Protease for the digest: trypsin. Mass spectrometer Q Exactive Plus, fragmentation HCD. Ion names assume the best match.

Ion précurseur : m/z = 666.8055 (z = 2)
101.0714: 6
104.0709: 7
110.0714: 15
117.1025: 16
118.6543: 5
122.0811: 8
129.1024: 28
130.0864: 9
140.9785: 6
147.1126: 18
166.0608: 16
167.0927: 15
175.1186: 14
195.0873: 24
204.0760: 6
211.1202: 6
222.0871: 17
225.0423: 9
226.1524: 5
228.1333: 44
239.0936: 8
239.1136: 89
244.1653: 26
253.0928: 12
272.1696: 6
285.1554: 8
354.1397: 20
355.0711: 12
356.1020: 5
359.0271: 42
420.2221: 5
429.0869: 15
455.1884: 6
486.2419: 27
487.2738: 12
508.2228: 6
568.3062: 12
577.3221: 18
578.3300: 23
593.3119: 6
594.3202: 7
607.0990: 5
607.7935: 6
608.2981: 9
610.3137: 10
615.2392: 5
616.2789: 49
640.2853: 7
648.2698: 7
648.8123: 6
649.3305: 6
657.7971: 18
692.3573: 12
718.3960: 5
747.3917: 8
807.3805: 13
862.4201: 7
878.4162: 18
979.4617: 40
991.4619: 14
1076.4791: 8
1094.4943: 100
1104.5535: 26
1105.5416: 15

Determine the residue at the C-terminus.
Arginine, R.

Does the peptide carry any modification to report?
No, nothing to report.

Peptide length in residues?
12 residues in total.

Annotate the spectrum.
- 110.0714: imm(H)
- 175.1186: y1
- 211.1202: a2
- 239.1136: b2
- 253.0928: HD internal
- 354.1397: b3
- 455.1884: b4
- 577.3221: y5
- 616.2789: y11²⁺
- 657.7971: prec-H2O²⁺
- 692.3573: y6
- 807.3805: y7
- 878.4162: y8
- 979.4617: y9
- 1076.4791: y10-H2O
- 1094.4943: y10

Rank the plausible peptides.
THDTADDTTLSR
Conf.: confident
Other candidates: n/a